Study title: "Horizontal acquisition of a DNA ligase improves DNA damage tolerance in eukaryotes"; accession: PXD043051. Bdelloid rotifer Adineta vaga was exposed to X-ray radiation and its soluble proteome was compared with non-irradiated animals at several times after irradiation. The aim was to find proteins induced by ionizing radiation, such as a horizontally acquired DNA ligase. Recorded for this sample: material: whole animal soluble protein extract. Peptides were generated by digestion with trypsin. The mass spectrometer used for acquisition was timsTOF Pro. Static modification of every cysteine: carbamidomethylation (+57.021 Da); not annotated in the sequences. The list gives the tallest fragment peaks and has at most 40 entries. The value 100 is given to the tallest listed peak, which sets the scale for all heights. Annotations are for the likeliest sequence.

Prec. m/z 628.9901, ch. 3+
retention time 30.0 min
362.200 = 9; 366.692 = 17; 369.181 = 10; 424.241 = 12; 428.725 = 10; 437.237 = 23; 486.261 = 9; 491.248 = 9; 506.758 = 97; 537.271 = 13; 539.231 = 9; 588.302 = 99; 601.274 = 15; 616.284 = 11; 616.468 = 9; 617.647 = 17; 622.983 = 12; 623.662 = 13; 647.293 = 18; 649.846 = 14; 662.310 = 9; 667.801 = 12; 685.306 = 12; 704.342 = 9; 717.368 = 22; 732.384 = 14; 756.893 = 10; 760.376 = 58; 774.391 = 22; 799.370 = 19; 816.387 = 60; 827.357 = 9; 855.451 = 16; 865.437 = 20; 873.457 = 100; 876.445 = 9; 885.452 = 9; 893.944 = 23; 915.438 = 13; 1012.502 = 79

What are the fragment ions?
362.200 is y3, 428.725 is b8-NH3++, 437.237 is b8++, 491.248 is y4, 506.758 is y9++, 588.302 is y5, 622.983 is precursor-H2O+++, 647.293 is b6, 685.306 is y6-NH3, 732.384 is a7, 756.893 is y13++, 760.376 is b7, 799.370 is y7-NH3, 816.387 is y7, 855.451 is b8-H2O, 873.457 is b8, 915.438 is y8, 1012.502 is y9

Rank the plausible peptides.
VGTN(deam)HHLIPVNNPETNK (90%)

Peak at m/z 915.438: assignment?
That peak, m/z 915.438, is y8: the last 8 residues (VNNPETNK), charge 1+.

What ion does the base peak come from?
The peak at m/z 873.457 belongs to b8, i.e. the first 8 residues (VGTNHHLI), charge 1+.

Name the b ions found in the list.
b6, b7 and b8.